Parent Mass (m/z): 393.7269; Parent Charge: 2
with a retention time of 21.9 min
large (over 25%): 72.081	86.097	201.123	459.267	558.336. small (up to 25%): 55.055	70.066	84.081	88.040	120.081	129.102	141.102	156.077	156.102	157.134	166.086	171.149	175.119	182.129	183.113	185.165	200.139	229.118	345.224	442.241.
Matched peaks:
175.119 → y1 +R
345.224 → y3 +GL
459.267 → y4 +N
558.336 → y5 +V
229.118 → b2 +DI
442.241 → y4-17
88.040 → a1
201.123 → a2
72.081 → immonium V
86.097 → immonium L/I
Proposed peptide: DIVNGLR
Match probability: 0.95
Modifications: none
Precursor error: -0.4 ppm
Matched intensity: 76%
Backbone bonds with an ion: 4 of 6
Source protein: F-actin-capping protein subunit beta (CAPZB, P47756)
Residues whose order the peaks leave open: D1-I2, G5-L6

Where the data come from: The sample was sourced from Homo sapiens. The sample: material: neutrophil extracellular trap proteins (nuclease-released); treatment: PMA (phorbol 12-myristate 13-acetate); dose: 50 nM; time: 4 h stimulation; medium: RPMI 1640 with 2% human AB serum. Enzyme used for proteolysis: trypsin. The data come from Q Exactive.